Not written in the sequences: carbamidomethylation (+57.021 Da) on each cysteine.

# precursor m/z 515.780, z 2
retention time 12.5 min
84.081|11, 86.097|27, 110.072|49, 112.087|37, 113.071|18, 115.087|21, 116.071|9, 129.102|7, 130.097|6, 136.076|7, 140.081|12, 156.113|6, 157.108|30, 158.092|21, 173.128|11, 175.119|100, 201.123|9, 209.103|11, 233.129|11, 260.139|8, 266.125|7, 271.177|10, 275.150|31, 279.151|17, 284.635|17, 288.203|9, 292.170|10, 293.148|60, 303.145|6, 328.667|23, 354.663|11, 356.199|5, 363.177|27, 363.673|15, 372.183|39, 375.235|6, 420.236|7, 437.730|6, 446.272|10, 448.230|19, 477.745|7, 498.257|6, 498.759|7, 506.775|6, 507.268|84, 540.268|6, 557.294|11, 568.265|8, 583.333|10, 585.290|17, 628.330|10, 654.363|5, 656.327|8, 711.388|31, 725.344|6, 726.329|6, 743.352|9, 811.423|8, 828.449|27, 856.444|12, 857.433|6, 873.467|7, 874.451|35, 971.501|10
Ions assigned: y(1) 175.12; y(2) 288.20; y(3) 375.24; y(4) 446.27; y(5) 583.33; y(5)²⁺ 292.17; y(6) 654.36; y(7) 711.39; y(7)²⁺ 356.20; y(8) 874.45; y(8)²⁺ 437.73; b(4) 448.23; b(5) 585.29; b(5)²⁺ 293.15; b(6) 656.33; b(6)²⁺ 328.67; b(7) 743.35; b(7)²⁺ 372.18; b(8) 856.44; y(1)-H2O 157.11; y(1)-NH3 158.09; y(2)-NH3 271.18; y(8)-NH3 857.43; b(2)-NH3 303.15; b(5)-NH3 568.27; b(5)-NH3²⁺ 284.64; b(7)-H2O 725.34; b(7)-NH3 726.33; b(7)-H2O²⁺ 363.18; b(7)-NH3²⁺ 363.67; a(4) 420.24; a(5) 557.29; a(6) 628.33; a(8) 828.45; p-H2O²⁺ 506.78; p-NH3²⁺ 507.27; internal SL-CO 173.13; internal SL 201.12; internal AH 209.10; internal GAH 266.13; L/I immonium 86.10; H immonium 110.07; R-NH3 immonium 112.09; Y immonium 136.08
Assignment: RYGAHASLR
Conf.: 0.99
Molecular formula: C44H71N17O12
Monoisotopic mass: 1029.5468 Da
Share of listed intensity explained: 80%
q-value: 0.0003
Source protein: Olfactomedin-like protein 3 (Olfml3, B0BNI5)
Precursor neutral mass: 1029.545 Da

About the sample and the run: The analysed material came from Rattus rattus. Sample details: material: limb bone; extract: acid-insoluble guanidine hydrochloride extract. Digestion enzyme: trypsin. Instrument: Q Exactive HF.